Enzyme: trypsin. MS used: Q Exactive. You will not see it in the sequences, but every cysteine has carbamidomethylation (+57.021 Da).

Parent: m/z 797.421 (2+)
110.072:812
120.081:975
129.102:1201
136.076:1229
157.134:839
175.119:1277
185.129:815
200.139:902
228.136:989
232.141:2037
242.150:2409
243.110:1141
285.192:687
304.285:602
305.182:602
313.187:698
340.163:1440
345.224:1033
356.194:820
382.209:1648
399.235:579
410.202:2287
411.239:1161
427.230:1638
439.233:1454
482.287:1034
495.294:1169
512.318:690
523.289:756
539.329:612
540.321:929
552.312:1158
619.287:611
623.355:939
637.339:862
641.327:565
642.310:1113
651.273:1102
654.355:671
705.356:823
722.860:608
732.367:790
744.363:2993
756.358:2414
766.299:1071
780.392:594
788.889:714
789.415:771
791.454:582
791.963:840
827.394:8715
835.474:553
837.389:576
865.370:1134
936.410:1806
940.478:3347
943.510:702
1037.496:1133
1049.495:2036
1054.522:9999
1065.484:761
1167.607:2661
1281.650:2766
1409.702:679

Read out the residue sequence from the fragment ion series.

Precursor (2+) at m/z 797.421: neutral mass 1592.827 Da.

y series | from C-terminus | start H2O + H+ (19.018):
y1 175.119: +156.101 = R
y2 232.141: +57.022 = G
y3 345.224: +113.083 = L/I
y4 482.287: +137.063 = H
y5 642.310: +160.023 = C(+57.02)
y6 756.358: +114.048 = N
y7 827.394: +71.036 = A
y8 940.478: +113.084 = L/I
y9 1054.522: +114.044 = N
y10 1167.607: +113.085 = L/I
y11 1281.650: +114.043 = N
y 1409.702: +128.052 = maybe Q, or A + G; order not shown
From the last y ion up to MH+: 184.13 = maybe A + L/I; order not shown

b ions, from the N-terminus, starting at a proton (1.007):
b2 185.129: +184.122 = maybe A + L/I; order not shown
b3 242.150: +57.021 = G
b4 313.187: +71.037 = A
b5 427.230: +114.043 = N
b7 654.355: +227.125 = maybe A + R, or L/I + N, or Q + V; order not shown

From these steps alone: <gap 184.122>GANLNLANCHLGR. I and L are not distinguished.

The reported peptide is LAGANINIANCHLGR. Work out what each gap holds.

184.122: LA, 184.121 by calculation
Whole peptide: calculated 1592.821 Da, measured 1592.827.

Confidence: 99%
Ion assignments: 175.119 (y1); 232.141 (y2); 345.224 (y3); 482.287 (y4); 642.310 (y5); 756.358 (y6); 827.394 (y7); 940.478 (y8); 1054.522 (y9); 1167.607 (y10); 1281.650 (y11); 641.327 (y11^2); 1409.702 (y13); 705.356 (y13^2); 185.129 (b2); 242.150 (b3); 313.187 (b4); 427.230 (b5); 654.355 (b7); 1037.496 (y9-NH3); 732.367 (y14-NH3^2); 410.202 (b5-NH3); 523.289 (b6-NH3); 157.134 (a2); 285.192 (a4); 399.235 (a5); 200.139 (internal NI-CO); 228.136 (internal NI); 243.110 (internal GAN); 356.194 (internal GANI); 110.072 (imm. H)